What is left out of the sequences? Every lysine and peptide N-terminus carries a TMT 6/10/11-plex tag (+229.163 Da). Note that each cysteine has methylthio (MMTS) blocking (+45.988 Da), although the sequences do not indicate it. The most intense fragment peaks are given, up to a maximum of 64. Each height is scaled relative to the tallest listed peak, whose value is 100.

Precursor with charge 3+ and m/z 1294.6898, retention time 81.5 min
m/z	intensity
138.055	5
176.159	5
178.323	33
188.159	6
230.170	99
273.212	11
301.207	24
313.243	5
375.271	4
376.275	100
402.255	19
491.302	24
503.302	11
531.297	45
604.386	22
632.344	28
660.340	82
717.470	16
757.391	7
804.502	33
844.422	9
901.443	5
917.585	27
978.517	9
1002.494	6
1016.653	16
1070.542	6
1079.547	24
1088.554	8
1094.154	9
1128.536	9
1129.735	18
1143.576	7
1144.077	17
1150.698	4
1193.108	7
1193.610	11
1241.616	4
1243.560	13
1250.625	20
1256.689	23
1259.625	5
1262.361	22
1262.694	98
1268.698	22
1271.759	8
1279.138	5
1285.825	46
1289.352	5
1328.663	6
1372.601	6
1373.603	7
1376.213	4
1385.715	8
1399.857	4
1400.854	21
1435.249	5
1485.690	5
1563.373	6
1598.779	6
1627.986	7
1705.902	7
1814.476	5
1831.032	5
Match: ATEEPSGTGS[Phospho]DELIKSDQVNGVLVLSLLDK (95%)
Formula: C157[13C]12H285N37[15N]3O60P; Monoisotopic mass: 3881.0531 Da; Explained intensity: 67%; Bonds covered: 18 of 29; Protein: Caveolae-associated protein 1 (Cavin1, O54724); Neutral mass: 3881.048 Da; Order not fixed by the main ion series: G9-D17, Q18-N20, G21-V22
Interpreted peaks: 230.170 intact tag; 273.212 a(1); 301.207 b(1); 376.275 y(1); 402.255 b(2); 491.302 y(2); 503.302 a(3); 531.297 b(3); 604.386 y(3); 632.344 a(4); 660.340 b(4); 717.470 y(4); 757.391 b(5); 804.502 y(5); 844.422 b(6); 901.443 b(7); 917.585 y(6); 978.517 b(15)-H3PO4^2; 1002.494 b(8); 1016.653 y(7); 1079.547 b(17)-H3PO4^2; 1128.536 b(17)^2; 1129.735 y(8); 1143.576 b(18)-H3PO4^2; 1144.077 b(18)-H3PO4^2 M+1; 1193.108 b(19)-H3PO4^2; 1193.610 b(19)-H3PO4^2 M+1; 1243.560 b(11)-H3PO4; 1285.825 y(10); 1372.601 b(12)-H3PO4; 1373.603 b(12)-H3PO4 M+1; 1485.690 b(13)-H3PO4; 1598.779 b(14)-H3PO4

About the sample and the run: Organism: Mus musculus. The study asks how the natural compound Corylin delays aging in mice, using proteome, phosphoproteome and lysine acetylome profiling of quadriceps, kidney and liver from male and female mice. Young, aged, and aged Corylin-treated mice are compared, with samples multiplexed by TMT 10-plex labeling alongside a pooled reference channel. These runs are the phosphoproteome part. The digestion used trypsin. The instrument in this experiment was Orbitrap Fusion Lumos.